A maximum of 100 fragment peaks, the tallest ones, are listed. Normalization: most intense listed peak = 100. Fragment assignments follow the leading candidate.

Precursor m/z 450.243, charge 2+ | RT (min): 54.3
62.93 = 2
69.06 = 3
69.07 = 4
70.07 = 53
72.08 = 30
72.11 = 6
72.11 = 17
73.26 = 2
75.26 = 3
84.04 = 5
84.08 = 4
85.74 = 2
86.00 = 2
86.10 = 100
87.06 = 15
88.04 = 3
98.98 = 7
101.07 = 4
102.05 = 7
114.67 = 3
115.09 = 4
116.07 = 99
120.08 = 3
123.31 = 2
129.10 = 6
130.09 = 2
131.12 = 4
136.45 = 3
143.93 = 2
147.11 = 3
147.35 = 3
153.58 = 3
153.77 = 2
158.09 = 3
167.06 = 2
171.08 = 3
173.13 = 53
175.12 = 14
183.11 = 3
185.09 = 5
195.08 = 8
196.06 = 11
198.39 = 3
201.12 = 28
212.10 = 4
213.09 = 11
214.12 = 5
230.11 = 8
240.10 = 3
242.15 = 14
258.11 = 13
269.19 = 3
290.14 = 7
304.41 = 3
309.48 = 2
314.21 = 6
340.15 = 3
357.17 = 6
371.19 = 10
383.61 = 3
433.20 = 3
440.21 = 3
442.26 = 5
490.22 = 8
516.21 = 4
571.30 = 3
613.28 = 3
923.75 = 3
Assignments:
116.07,y1
230.11,y2
201.12,b2
314.21,b3
442.26,b4
571.30,b5
212.10,y2-H2O
213.09,y2-NH3
440.21,y4-H2O
183.11,b2-H2O
173.13,a2
214.12,int VN
240.10,int QE-H2O
242.15,int IQ
258.11,int QE
357.17,int QEV
371.19,int IQE
70.07,immonium P
72.08,immonium V
84.04,immonium E-H2O
86.10,immonium L/I
87.06,immonium N
101.07,immonium Q
102.05,immonium E
Best match: SLIQEVNP [0.99]
PTMs: none | Formula: C39H66N10O14 | Theoretical neutral mass: 898.4760 Da | Intensity explained: 73% | Bond coverage: 6 of 7 | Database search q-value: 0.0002 | From protein: Uncharacterized protein (NITMOv2_1890, A0A0K2GBI1) | Stretches of unproven order: S1-L2

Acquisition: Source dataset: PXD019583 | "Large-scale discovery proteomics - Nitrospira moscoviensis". The sample derives from Nitrospira moscoviensis. Conditions of this sample: run type: fraction series; strain: M-1; genome: NZ_CP011801.1; material: cells; medium: NOB mineral salts medium with nitrite; setting: membrane bioreactor, steady state; extract: soluble protein fraction, high pH reversed-phase fractionated; fraction: high pH fraction 2. Proteins were cut into peptides with trypsin. The instrument in this experiment was Q Exactive.